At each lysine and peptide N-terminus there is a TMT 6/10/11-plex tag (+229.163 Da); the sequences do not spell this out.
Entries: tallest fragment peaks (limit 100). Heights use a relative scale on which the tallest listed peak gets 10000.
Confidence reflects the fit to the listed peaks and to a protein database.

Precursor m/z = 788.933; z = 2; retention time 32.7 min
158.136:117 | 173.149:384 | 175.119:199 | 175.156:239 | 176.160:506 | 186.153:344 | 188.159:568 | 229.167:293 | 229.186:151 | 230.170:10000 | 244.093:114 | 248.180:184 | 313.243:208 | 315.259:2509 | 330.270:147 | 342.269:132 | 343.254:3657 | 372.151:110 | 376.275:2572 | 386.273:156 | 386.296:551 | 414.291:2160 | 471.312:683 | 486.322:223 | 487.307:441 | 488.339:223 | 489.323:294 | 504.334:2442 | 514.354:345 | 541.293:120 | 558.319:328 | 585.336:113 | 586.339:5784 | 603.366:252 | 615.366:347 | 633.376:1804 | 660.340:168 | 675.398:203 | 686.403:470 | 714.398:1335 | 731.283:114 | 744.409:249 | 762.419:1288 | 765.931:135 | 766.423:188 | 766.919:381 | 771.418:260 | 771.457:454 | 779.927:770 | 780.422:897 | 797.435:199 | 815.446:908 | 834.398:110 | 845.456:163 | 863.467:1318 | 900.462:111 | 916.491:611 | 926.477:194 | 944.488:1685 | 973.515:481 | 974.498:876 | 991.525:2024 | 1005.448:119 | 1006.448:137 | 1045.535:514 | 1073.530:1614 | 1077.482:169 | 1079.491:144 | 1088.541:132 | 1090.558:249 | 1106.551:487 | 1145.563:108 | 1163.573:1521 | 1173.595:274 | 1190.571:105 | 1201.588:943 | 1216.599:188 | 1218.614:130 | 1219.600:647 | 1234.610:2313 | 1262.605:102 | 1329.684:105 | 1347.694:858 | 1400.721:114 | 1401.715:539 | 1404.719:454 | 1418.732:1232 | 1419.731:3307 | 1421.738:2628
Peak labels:
- 230.170: whole tag
- 244.093: internal DQ
- 315.259: a1
- 343.254: b1
- 372.151: internal AGDQ
- 376.275: y1
- 386.296: a2
- 414.291: b2
- 471.312: b3
- 486.322: y2-18
- 487.307: y2-17
- 504.334: y2
- 586.339: b4
- 615.366: y3-18
- 633.376: y3
- 686.403: a5
- 714.398: b5
- 744.409: y4-18
- 762.419: y4
- 779.927: precursor-18^2+
- 780.422: precursor-17^2+
- 797.435: b6-18
- 815.446: b6
- 845.456: y5-18
- 863.467: y5
- 916.491: a7
- 926.477: b7-18
- 944.488: b7
- 973.515: y6-18
- 974.498: y6-17
- 991.525: y6
- 1045.535: a8
- 1073.530: b8
- 1088.541: y7-18
- 1106.551: y7
- 1145.563: y8-18
- 1163.573: y8
- 1173.595: a9
- 1201.588: b9
- 1216.599: y9-18
- 1234.610: y9
Candidates, best first:
  LAGDQTEEQK [secure, 99%]
Mods: only the fixed ones | Intensity explained: 75% | Backbone bonds with an ion: 9 of 9 | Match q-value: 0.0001 | Protein match: Coatomer subunit beta (betaCOP, P45437) | Observed mass: 1575.851 Da | Order not shown by the fragments: none

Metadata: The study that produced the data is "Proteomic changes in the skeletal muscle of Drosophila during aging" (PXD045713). In terms of species, the sample is from Drosophila melanogaster. Sample details: run type: fraction series; strain: w1118; material: thorax (skeletal muscle), male; mixed conditions: age 1 week and 8 weeks; fraction: 6. Enzyme used for proteolysis: trypsin. Precursors were fragmented using HCD; instrument: Orbitrap Fusion.